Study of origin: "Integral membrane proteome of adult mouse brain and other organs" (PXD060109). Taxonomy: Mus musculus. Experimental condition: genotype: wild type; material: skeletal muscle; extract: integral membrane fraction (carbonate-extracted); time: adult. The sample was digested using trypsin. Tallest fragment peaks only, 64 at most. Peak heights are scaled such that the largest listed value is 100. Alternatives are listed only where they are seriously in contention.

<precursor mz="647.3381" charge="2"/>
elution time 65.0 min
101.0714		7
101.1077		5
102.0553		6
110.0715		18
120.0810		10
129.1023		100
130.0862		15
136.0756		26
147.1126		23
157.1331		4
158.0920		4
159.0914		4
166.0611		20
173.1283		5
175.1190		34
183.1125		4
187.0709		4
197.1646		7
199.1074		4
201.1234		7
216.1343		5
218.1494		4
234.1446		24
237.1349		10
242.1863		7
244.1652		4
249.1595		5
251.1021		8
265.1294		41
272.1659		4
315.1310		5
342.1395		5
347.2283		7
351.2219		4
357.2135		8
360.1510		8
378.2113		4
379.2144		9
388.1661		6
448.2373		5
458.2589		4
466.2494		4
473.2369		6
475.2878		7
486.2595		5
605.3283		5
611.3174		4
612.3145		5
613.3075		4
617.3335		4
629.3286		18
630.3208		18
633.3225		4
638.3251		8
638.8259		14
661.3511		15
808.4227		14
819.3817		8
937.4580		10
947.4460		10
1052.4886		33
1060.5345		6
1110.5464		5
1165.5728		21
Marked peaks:
147.1126,y1 +K
234.1446,y2 +S
347.2283,y3 +L
475.2878,y4 +Q
661.3511,y6 +GE
808.4227,y7 +F
937.4580,y8 +E
1052.4886,y9 +D
1165.5728,y10 +L
242.1863,b2 +KL
357.2135,b3 +D
486.2595,b4 +E
633.3225,b5 +F
819.3817,b7 +GE
947.4460,b8 +Q
1060.5345,b9 +L
129.1023,y1-H2O
130.0862,y1-NH3
216.1343,y2-H2O
458.2589,y4-NH3
101.1077,a1
605.3283,a5
638.8259,precursor-NH3++
315.1310,int GEQ
101.0714,imm. Q
102.0553,imm. E
120.0810,imm. F
Proposed sequence: KLDEFGEQLSK
Certainty: 0.99
Could also be: none
Formula: C57H92N14O20
Theoretical neutral mass: 1292.6612 Da
Precursor mass error: +0.3 ppm
Intensity explained: 53%
Cleavage: one end was not made by the enzyme